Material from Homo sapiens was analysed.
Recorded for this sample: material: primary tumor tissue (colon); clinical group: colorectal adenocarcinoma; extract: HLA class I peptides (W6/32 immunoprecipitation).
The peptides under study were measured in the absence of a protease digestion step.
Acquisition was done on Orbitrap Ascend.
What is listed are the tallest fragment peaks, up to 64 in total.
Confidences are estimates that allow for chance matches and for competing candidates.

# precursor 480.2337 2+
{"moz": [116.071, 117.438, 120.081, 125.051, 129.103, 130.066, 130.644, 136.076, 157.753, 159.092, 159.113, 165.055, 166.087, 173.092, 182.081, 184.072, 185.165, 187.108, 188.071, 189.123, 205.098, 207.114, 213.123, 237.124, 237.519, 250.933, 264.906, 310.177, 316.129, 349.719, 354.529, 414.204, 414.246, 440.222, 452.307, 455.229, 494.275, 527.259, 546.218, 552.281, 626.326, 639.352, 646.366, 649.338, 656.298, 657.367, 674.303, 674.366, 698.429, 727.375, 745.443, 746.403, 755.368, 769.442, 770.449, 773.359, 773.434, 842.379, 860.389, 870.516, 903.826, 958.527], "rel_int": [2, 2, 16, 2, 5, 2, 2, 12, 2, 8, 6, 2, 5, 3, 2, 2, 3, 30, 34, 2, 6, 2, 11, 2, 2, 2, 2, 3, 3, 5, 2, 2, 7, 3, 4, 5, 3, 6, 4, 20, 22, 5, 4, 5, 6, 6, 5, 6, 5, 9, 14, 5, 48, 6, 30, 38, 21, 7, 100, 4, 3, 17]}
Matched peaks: 159.092 -> immonium W, 159.113 -> a2+, 187.108 -> b2+, 205.098 -> y1+, 316.129 -> y2-H2O+, 414.246 -> b4+, 440.222 -> ARPD internal, 494.275 -> b5-NH3+, 546.218 -> y4+, 626.326 -> b6+, 727.375 -> a7+, 755.368 -> b7+, 773.359 -> y6+, 842.379 -> y7-H2O+, 860.389 -> y7+
Call: VSARPDEW
Chance of being right: 0.99
PTMs: none
Molecular formula: C42H62N12O14
Theoretical neutral mass: 958.4508 Da
Matched intensity: 49%
Order not shown by the fragments: A3-R4, P5-D6